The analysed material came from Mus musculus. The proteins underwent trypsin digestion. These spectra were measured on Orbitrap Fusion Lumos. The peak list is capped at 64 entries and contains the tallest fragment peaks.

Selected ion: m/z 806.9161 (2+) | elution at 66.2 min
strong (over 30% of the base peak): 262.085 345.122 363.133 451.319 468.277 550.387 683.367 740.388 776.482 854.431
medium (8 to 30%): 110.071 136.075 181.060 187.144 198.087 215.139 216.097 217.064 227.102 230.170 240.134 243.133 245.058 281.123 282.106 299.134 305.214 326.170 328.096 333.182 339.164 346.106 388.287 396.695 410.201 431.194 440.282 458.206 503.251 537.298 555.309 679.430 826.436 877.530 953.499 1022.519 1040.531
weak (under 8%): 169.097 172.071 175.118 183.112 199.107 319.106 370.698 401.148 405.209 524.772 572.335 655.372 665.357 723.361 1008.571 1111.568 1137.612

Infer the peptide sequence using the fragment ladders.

The precursor's neutral mass is 1611.818 Da, given m/z 806.9161 and charge 2+.

Reading the y ions from the C-terminus, with water plus a proton (19.018) as the start:
y1 451.319: +432.301 = K(+304.21)
y2 550.387: +99.068 = V
y3 679.430: +129.043 = E
y4 776.482: +97.052 = P
y5 877.530: +101.048 = T
y6 1008.571: +131.041 = M
y7 1137.612: +129.041 = E
The whole peptide (MH+) lies 475.21 above the last y ion, matching unidentified residues

The b series is read from the N-terminus and starts from a proton (1.007):
b2 262.085: +261.078 = a mass that would fit C(+57.02) + T, or M(+15.99) + N
b3 363.133: +101.048 = T

Joining the ladders at b 363.133 and y 1137.612: 113.09 = L/I

So far the sequence reads (261.078 Da)TLEMTPEVK(tmtpro), with masses in place of the unread parts. L stands for leucine or isoleucine, which have the same mass.

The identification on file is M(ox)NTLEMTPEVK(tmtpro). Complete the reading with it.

- M(ox)N: calculated 261.078, observed 261.078
The whole peptide comes to 1611.817 Da, against 1611.818 measured.

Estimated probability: 99%
Marked peaks:
y4: 776.482
b2: 262.085
y1: 451.319
b3-H2O: 345.122
b3: 363.133
y2: 550.387
b2-CH4SO: 198.087
whole tag: 305.214
b2-NH3: 245.058
b3-CH4SO: 299.134
y5: 877.530
y3: 679.430
int PEV: 326.170
b4-H2O: 458.206
b3-NH3: 346.106
y6: 1008.571
y7: 1137.612